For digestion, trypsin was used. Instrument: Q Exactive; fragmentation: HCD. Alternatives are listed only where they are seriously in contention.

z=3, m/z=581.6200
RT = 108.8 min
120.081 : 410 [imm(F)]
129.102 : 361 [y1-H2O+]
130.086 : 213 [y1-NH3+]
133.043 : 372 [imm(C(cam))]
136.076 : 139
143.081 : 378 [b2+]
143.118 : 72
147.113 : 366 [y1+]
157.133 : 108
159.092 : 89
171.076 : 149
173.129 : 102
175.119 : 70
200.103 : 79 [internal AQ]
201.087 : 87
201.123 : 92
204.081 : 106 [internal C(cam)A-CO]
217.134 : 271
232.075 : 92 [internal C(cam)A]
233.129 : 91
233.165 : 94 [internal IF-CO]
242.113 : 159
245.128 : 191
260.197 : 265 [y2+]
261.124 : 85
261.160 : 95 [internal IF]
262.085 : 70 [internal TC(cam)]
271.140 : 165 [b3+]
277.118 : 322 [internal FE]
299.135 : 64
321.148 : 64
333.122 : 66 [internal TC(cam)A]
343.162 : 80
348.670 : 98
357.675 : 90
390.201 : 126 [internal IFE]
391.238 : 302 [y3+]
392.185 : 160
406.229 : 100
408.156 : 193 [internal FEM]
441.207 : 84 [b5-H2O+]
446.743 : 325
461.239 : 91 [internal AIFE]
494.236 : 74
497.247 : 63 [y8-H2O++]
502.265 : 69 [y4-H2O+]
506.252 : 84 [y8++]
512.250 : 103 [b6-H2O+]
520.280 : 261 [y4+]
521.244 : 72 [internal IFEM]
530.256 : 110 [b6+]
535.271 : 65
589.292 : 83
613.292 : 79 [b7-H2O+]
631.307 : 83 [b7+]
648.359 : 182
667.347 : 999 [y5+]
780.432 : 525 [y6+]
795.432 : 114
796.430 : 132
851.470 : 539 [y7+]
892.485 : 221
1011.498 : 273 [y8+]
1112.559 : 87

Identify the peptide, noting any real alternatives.
AAQSTATTC(cam)AIFEMLK (confidence 99%)

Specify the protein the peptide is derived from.
PurE domain-containing protein (NEMVEDRAFT_v1g142804, A7T273), residues 50 to 65.

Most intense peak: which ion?
Identity of m/z 667.347: y5+ - the last 5 residues (FEMLK), charge 1+.

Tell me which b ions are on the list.
b2, b3, b6 and b7.